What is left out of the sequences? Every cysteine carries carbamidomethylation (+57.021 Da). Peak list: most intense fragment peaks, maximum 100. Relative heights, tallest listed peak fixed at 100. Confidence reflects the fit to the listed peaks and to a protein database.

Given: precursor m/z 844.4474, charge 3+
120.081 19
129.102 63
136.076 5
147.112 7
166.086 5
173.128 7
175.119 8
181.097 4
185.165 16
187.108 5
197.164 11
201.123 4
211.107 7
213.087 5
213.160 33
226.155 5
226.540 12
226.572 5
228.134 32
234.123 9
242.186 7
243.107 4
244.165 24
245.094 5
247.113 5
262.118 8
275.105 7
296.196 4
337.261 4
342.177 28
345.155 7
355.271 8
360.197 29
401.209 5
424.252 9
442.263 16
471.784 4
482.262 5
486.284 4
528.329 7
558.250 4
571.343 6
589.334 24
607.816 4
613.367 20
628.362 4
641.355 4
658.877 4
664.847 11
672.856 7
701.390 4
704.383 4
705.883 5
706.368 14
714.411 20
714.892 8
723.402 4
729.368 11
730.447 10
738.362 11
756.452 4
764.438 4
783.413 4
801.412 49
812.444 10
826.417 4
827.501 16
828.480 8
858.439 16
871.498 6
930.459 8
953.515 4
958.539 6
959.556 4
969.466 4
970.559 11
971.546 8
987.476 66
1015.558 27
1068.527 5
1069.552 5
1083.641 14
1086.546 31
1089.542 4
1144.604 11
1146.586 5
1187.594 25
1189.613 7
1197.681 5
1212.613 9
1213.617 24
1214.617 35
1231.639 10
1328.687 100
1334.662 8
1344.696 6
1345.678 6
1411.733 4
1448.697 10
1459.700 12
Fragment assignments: y1 = 147.11 | y2 = 244.17 | y4 = 442.26 | y5 = 589.33 | y7 = 801.41 | y7^2+ = 401.21 | y8 = 930.46 | y9 = 987.48 | y10 = 1086.55 | y11 = 1187.59 | y12 = 1334.66 | y13 = 1448.70 | b2 = 242.19 | b3 = 355.27 | b5 = 571.34 | b6 = 628.36 | b9 = 970.56 | b10 = 1083.64 | b11 = 1197.68 | b13^2+ = 723.40 | y1-H2O = 129.10 | y2-H2O = 226.16 | y4-H2O = 424.25 | y9-H2O = 969.47 | y10-H2O = 1068.53 | b3-H2O = 337.26 | b13-NH3^2+ = 714.89 | Imm-F = 120.08
Possible sequences: {"KLLSEGKDVINFTVGEPDFPTPK": "99%"}
Modifications: none
Theoretical neutral mass: 2530.3319 Da
Bond coverage: 16 of 22
From protein: Aspartate/tyrosine/aromatic aminotransferase (Ferpe_1083, H9UCE5)
Position in protein: 21-43

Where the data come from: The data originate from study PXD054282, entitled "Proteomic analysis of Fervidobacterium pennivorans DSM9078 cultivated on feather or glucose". The sample under study is from Fervidobacterium pennivorans DSM 9078. Recorded for this sample: strain: DSM 9078; genome: CP003260. Proteins were subjected to digestion with trypsin. Mass spectrometer used: Orbitrap Exploris 480.